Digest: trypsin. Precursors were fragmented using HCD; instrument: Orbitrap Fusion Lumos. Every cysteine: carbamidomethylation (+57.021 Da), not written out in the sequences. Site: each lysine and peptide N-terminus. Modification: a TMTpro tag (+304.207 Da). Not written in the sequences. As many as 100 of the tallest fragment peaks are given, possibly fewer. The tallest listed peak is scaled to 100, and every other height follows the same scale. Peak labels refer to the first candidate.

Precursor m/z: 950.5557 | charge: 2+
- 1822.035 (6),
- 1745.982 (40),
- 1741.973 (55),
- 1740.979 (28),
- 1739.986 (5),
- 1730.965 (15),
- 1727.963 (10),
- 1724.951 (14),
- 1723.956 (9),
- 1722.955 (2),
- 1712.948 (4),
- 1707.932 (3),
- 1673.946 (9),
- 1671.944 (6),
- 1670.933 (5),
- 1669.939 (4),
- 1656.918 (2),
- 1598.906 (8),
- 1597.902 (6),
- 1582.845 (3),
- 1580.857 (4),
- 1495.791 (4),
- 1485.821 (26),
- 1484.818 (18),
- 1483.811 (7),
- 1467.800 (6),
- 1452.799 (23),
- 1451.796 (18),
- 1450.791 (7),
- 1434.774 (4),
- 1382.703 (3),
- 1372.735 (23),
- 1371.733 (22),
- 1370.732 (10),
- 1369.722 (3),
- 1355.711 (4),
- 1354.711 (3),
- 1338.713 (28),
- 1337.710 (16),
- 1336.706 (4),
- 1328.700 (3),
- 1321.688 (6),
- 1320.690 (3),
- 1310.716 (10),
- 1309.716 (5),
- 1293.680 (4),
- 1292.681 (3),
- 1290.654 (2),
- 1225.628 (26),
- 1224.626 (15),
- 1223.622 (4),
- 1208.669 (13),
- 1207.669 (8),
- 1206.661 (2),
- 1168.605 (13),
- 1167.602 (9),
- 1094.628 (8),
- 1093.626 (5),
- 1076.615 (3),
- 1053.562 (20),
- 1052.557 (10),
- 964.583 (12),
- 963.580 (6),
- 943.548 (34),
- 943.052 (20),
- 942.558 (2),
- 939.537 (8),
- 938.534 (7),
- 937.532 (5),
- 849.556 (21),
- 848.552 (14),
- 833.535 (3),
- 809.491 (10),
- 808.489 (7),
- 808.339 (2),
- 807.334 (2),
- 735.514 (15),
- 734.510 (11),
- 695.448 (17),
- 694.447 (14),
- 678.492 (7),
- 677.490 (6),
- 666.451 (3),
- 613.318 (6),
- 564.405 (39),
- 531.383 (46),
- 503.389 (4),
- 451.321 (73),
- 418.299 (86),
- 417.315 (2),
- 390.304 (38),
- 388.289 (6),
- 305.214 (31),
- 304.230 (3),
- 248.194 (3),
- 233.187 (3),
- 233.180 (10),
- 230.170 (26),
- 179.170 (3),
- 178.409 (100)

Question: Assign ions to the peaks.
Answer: 451.321: y1, 564.405: y2, 677.490: y3, 734.510: y4, 848.552: y5, 963.580: y6, 1206.661: y8, 1369.722: y9, 418.299: b1, 531.383: b2, 694.447: b3, 808.489: b4, 937.532: b5, 1052.557: b6, 1223.622: b8, 1336.706: b9, 390.304: a1, 503.389: a2, 666.451: a3, 305.214: whole tag

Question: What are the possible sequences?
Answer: IIYNEDNGIIK
Confidence: very strong
Other contenders: none

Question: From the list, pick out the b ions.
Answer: b1, b2, b3, b4, b5, b6, b8 and b9.